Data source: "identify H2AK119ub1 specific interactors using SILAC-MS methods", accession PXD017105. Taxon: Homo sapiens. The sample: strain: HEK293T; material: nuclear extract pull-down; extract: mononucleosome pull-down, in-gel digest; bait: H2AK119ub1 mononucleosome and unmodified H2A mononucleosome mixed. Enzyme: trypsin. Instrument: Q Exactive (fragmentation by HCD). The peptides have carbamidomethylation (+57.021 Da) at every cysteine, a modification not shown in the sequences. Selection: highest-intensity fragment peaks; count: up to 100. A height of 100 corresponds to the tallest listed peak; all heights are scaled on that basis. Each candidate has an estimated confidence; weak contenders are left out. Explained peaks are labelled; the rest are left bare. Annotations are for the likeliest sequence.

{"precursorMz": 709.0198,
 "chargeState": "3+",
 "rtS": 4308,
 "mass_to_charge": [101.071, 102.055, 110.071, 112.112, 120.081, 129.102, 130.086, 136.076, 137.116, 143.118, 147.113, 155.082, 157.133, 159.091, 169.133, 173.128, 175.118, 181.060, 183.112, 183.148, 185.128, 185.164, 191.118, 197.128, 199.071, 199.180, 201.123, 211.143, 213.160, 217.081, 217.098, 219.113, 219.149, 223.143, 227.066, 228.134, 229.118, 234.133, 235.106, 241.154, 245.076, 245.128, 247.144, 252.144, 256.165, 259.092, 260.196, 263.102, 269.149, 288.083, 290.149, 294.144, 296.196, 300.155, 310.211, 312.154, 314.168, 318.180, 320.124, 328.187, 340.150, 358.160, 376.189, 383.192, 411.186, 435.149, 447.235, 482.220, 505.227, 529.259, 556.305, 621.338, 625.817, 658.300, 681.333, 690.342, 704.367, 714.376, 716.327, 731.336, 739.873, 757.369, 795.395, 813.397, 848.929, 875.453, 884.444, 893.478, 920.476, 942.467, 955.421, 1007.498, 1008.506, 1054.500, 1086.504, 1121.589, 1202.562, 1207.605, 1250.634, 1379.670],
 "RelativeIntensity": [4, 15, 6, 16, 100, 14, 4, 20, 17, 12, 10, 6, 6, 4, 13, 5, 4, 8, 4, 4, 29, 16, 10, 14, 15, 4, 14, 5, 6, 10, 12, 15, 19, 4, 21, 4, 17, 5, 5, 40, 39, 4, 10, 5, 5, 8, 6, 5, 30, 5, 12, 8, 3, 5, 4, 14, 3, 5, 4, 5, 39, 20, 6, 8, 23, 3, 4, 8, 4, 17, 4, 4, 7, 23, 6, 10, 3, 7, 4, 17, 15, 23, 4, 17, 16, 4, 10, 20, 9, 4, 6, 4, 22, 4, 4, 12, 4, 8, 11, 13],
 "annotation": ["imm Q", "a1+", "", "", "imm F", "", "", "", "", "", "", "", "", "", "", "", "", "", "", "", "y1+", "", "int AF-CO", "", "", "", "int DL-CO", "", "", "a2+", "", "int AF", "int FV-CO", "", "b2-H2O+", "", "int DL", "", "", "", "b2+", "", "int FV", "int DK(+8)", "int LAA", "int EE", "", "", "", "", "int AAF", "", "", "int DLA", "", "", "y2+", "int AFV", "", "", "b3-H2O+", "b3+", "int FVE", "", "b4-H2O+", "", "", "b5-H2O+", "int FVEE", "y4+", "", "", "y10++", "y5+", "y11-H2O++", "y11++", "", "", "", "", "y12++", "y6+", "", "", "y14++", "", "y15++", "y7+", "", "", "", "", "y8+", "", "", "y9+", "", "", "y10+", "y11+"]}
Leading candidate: EDLAAFVEELDK(+8)VESQER(+10), secure
Matched intensity: 57%
From protein: DNA topoisomerase 2-beta (TOP2B, Q02880)
Neutral mass: 2124.038 Da
Order not fixed by the main ion series: E1-D2, A5-F6, S15-Q16